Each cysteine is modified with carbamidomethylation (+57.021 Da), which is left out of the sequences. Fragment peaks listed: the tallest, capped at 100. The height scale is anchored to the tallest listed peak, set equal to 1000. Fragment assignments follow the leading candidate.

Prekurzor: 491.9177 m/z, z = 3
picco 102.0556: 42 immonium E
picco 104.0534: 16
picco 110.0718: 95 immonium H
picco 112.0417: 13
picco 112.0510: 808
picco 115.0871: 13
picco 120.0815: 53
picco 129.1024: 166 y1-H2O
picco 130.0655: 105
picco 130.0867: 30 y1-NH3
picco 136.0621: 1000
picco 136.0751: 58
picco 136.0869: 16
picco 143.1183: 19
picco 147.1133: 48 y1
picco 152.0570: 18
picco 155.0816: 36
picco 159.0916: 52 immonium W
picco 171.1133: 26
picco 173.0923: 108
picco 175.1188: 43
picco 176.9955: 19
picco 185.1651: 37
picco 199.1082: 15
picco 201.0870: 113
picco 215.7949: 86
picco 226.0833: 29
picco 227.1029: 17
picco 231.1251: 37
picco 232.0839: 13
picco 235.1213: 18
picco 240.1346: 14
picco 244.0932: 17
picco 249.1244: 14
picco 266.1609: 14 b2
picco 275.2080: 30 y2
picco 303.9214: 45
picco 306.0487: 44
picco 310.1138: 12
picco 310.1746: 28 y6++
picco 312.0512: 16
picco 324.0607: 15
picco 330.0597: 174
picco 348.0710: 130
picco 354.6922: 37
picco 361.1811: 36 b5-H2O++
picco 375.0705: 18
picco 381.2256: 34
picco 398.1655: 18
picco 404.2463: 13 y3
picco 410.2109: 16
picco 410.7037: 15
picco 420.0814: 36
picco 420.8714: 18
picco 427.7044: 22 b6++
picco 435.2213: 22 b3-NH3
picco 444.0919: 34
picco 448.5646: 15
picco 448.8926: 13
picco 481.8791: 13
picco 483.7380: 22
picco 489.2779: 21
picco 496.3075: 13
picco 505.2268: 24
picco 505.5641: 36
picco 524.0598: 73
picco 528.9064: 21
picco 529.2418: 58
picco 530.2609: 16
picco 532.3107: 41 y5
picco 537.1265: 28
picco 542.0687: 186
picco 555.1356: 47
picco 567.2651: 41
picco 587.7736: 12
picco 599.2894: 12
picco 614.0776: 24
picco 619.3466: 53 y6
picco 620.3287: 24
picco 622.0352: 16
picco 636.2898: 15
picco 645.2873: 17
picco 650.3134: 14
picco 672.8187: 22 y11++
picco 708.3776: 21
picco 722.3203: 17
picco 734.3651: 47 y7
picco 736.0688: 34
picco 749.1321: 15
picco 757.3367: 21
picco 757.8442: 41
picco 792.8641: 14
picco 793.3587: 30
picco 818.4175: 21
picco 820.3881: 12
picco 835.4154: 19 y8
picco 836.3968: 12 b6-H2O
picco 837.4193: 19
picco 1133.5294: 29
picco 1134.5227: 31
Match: KHWWTDSGAEKK isolated at M+1 (0.90)
Modifications: none; Calculated monoisotopic mass: 1471.7208 Da; Precursor neutral mass: 1472.731 Da (M+1 peak)

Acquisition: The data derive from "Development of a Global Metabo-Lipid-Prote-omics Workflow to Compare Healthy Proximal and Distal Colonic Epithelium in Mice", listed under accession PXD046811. The sample was obtained from Mus musculus. Sample conditions: genotype: wild type; health: healthy. enzyme=trypsin. Note that the data were acquired on Q Exactive HF-X with HCD fragmentation.